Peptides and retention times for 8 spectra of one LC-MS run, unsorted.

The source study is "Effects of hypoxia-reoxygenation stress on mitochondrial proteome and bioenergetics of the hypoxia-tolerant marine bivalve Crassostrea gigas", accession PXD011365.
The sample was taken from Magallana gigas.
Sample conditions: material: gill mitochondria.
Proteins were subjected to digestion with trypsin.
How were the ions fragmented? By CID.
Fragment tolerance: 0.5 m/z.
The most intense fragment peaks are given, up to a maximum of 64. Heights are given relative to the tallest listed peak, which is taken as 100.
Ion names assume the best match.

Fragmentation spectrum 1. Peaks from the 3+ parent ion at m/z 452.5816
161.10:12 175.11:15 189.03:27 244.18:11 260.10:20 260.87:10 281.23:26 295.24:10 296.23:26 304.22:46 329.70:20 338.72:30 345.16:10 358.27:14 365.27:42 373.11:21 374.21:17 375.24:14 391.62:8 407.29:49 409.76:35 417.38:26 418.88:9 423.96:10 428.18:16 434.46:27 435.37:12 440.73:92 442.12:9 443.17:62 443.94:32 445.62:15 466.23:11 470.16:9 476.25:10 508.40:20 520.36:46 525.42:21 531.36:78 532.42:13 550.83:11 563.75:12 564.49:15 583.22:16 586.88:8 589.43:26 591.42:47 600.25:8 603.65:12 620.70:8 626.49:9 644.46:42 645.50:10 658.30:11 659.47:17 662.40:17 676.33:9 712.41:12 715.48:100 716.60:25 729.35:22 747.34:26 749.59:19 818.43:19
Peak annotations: y2+ at 244.18; y3+ at 407.29; y4+ at 520.36; y5+ at 591.42; y6+ at 662.40; y7+ at 749.59; b5++ at 304.22; b8++ at 418.88; b4-H2O+ at 476.25; b5-H2O+ at 589.43; y11+++ or b8-H2O++ at 409.76
Interpretation: EQHVISAALYPK
Confidence: 99%
Retention time: 38.7 min

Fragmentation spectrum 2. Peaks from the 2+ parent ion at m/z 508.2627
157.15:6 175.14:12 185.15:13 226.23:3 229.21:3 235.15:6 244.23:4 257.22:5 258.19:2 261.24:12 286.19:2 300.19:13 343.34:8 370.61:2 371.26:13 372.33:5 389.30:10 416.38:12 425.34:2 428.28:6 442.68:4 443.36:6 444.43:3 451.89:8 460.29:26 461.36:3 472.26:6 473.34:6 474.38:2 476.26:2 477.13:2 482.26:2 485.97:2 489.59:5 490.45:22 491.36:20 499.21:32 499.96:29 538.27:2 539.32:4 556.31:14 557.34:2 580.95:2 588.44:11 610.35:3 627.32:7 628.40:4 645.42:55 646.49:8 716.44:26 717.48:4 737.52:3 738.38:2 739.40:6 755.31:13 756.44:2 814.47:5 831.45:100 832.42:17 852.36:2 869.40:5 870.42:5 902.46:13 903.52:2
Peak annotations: y2+ at 261.24; y3+ at 389.30; y4+ at 460.29; y5+ at 588.44; y6+ at 645.42; y7+ at 716.44; y8+ at 831.45; y8++ at 416.38; y9+ at 902.46; b2+ at 185.15; b3+ at 300.19; b4+ at 371.26; b5+ at 428.28; b6+ at 556.31; b7+ at 627.32; b8+ at 755.31; b9+ at 869.40; y2-NH3+ at 244.23; y8-NH3+ at 814.47; b6-H2O+ at 538.27; b6-NH3+ at 539.32; b7-NH3+ at 610.35; b9-NH3+ at 852.36; a2+ at 157.15; parent-H2O++ at 499.21; y4+ isotope at 461.36; b6+ isotope at 557.34; y6+ isotope at 646.49; y7+ isotope at 717.48; b8+ isotope at 756.44; y8+ isotope at 832.42; y9+ isotope at 903.52
Interpretation: IADAGQAQNK
Confidence: 99%
Retention time: 6.7 min

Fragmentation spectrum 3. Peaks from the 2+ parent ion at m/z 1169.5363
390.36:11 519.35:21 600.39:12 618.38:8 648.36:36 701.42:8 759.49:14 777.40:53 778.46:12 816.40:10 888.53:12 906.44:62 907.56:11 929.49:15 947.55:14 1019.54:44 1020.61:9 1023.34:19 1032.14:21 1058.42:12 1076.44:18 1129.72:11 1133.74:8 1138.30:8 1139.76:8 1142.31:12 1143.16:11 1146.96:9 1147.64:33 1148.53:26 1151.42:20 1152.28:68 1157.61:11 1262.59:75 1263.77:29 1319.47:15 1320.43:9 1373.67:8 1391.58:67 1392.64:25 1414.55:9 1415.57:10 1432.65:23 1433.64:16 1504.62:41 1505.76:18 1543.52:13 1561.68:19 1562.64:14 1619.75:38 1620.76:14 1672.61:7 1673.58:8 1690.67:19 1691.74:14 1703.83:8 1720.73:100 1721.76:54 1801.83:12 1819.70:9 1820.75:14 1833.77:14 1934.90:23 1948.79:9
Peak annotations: y3+ at 390.36; y4+ at 519.35; y5+ at 648.36; y6+ at 777.40; y7+ at 906.44; y8+ at 1019.54; y9+ at 1147.64; y10+ at 1262.59; y11+ at 1391.58; y12+ at 1504.62; y13+ at 1619.75; y14+ at 1720.73; y15+ at 1833.77; y16+ at 1934.90; y17++ at 1032.14; b5+ at 618.38; b8+ at 947.55; b9+ at 1076.44; b11+ at 1319.47; b12+ at 1432.65; b13+ at 1561.68; b14+ at 1690.67; b15+ at 1819.70; b16+ at 1948.79; y11-H2O+ at 1373.67; y14-NH3+ at 1703.83; b5-H2O+ at 600.39; b6-H2O+ at 701.42; b7-H2O+ at 816.40; b8-H2O+ at 929.49; b9-H2O+ at 1058.42; b12-NH3+ at 1415.57; b14-H2O+ at 1672.61; b15-H2O+ at 1801.83; y6+ isotope at 778.46; y7+ isotope at 907.56; y8+ isotope at 1020.61; y9+ isotope at 1148.53; y10+ isotope at 1263.77; b11+ isotope at 1320.43; y11+ isotope at 1392.64; b12+ isotope at 1433.64; y12+ isotope at 1505.76; b13+ isotope at 1562.64; y13+ isotope at 1620.76; b14-H2O+ isotope at 1673.58; b14+ isotope at 1691.74; y14+ isotope at 1721.76
Interpretation: FQQTITDLEDQLEEEEQSR
Confidence: 99%
Retention time: 70.7 min

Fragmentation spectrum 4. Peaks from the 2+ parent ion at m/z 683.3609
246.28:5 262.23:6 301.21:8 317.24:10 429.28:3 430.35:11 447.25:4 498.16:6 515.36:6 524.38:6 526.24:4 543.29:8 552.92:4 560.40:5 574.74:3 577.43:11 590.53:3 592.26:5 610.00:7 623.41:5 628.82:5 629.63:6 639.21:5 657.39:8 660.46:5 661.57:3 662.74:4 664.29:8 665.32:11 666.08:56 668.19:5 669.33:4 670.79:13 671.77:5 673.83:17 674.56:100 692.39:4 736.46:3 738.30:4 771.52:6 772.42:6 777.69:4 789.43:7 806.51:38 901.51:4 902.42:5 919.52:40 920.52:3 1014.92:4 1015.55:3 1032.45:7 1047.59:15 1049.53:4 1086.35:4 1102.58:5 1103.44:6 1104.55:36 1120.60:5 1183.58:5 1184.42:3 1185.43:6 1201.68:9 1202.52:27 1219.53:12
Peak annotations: y2+ at 246.28; y3+ at 317.24; y4+ at 430.35; y5+ at 577.43; y6+ at 692.39; y7+ at 806.51; y8+ at 919.52; y9+ at 1047.59; y9++ at 524.38; y10+ at 1104.55; y10++ at 552.92; y11++ at 610.00; b2+ at 262.23; b4+ at 447.25; b9+ at 1049.53; b10+ at 1120.60; b11+ at 1219.53; y8-H2O+ at 901.51; b3-H2O+ at 301.21; b4-H2O+ at 429.28; b5-NH3+ at 543.29; b6-NH3+ at 657.39; b7-NH3+ at 772.42; b9-NH3+ at 1032.45; b10-H2O+ at 1102.58; b11-NH3+ at 1202.52; b11-H2O+ or y11-NH3+ at 1201.68; parent-H2O++ at 674.56; y8+ isotope at 920.52
Interpretation: FNGQLNDFLAVK
Confidence: 99%
Retention time: 63.5 min

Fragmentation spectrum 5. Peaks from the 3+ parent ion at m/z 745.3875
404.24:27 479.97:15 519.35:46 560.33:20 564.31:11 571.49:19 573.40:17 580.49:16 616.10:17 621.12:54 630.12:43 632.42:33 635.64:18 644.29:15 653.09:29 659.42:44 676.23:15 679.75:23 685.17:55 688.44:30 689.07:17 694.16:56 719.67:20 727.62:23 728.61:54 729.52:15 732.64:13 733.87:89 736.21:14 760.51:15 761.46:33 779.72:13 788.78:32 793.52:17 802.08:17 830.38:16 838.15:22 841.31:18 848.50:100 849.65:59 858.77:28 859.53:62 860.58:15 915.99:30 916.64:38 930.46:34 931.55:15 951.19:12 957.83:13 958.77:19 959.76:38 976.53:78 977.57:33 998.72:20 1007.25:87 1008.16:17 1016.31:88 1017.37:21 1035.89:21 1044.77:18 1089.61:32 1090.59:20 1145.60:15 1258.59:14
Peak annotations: y4+ at 404.24; y5+ at 519.35; y6+ at 632.42; y7+ at 761.46; y8+ at 848.50; y9+ at 976.53; y10+ at 1089.61; y12++ at 653.09; y13++ at 688.44; y15++ at 788.78; y16++ at 838.15; b5+ at 560.33; b6+ at 659.42; b7+ at 760.51; b8+ at 859.53; b9+ at 930.46; b11+ at 1145.60; b11++ at 573.40; b12+ at 1258.59; b12++ at 630.12; b13++ at 694.16; b15++ at 802.08; b16++ at 858.77; b17++ at 915.99; b18++ at 959.76; b19++ at 1016.31; b20++ at 1044.77; b11-H2O++ at 564.31; b14-H2O++ at 728.61; b19-H2O++ at 1007.25; y8+ isotope at 849.65; b8+ isotope at 860.58; b9+ isotope at 931.55; y9+ isotope at 977.57; y10+ isotope at 1090.59
Interpretation: SKNTEVTVASQLQSELDSLGK
Confidence: 99%
Retention time: 69.6 min

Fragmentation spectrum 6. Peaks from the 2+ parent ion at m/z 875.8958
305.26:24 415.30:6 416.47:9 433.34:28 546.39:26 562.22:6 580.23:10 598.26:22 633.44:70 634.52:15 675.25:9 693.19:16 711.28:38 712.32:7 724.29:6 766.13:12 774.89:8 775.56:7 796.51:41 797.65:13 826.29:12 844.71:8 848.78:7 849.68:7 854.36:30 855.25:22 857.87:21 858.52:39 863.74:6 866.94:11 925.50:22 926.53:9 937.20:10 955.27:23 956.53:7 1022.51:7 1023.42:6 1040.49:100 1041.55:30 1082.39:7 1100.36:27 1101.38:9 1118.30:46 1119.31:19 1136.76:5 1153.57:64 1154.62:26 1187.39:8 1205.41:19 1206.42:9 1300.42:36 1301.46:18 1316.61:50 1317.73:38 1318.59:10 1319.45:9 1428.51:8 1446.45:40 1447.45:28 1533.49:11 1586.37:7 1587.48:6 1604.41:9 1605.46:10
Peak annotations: y3+ at 305.26; y4+ at 433.34; y5+ at 546.39; y6+ at 633.44; y7+ at 796.51; y8+ at 925.50; y9+ at 1040.49; y10+ at 1153.57; y11+ at 1316.61; y12++ at 724.29; y13++ at 774.89; b5+ at 598.26; b6+ at 711.28; b7+ at 826.29; b8+ at 955.27; b9+ at 1118.30; b10+ at 1205.41; b12+ at 1446.45; b13+ at 1533.49; y4-H2O+ at 415.30; y9-H2O+ at 1022.51; b5-H2O+ at 580.23; b6-H2O+ at 693.19; b9-H2O+ at 1100.36; b10-H2O+ at 1187.39; b11-H2O+ at 1300.42; b12-H2O+ at 1428.51; parent-H2O++ at 866.94; y6+ isotope at 634.52; b6+ isotope at 712.32; y7+ isotope at 797.65; y8+ isotope at 926.53; y9+ isotope at 1041.55; b9-H2O+ isotope at 1101.38; b9+ isotope at 1119.31; y10+ isotope at 1154.62; b10+ isotope at 1206.42; b11-H2O+ isotope at 1301.46; y11+ isotope at 1317.73; b12+ isotope at 1447.45
Interpretation: DSTMYIDEYSIQSAK
Confidence: 99%
Retention time: 56.2 min

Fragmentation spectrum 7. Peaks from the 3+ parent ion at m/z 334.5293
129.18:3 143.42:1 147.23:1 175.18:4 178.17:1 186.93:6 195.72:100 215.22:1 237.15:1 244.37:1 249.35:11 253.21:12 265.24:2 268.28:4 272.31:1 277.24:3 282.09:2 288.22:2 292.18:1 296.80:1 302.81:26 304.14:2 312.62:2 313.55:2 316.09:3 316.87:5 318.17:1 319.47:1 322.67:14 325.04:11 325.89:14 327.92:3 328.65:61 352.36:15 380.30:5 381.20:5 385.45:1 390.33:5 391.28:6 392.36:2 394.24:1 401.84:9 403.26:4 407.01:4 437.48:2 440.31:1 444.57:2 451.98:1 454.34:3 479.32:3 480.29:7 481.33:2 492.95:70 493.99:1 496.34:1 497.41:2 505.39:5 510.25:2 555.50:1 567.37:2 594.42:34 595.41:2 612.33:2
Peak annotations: y1+ at 175.18; y3+ at 390.33; y3++ at 195.72; y4+ at 505.39; y4++ at 253.21; y5++ at 302.81; y6++ at 352.36; y7++ at 401.84; b5++ at 249.35; b6+ at 612.33; b4-H2O+ at 380.30; b6-H2O+ at 594.42; parent-H2O+++ at 328.65
Interpretation: QAVVVDSKR
Confidence: 99%
Retention time: 7.5 min

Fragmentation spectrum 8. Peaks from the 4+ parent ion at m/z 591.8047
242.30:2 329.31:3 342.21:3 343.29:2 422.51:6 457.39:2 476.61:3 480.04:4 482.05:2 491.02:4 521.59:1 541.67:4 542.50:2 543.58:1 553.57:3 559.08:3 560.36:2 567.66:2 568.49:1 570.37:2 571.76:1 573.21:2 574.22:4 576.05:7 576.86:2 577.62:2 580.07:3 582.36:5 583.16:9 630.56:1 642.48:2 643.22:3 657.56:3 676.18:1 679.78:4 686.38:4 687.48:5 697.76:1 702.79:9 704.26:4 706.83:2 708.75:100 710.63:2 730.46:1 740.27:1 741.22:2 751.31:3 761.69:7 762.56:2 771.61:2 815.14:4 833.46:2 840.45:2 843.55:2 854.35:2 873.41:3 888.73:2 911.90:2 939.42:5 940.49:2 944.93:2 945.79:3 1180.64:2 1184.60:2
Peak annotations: y6+ at 657.56; y6++ at 329.31; y14++ at 815.14; y18+++ at 708.75; b13++ at 761.69; y18-H2O+++ or y18-NH3+++ at 702.79
Interpretation: LKPHLM(ox)SEEVPEDWDAKPVK
Confidence: 99%
Retention time: 41.3 min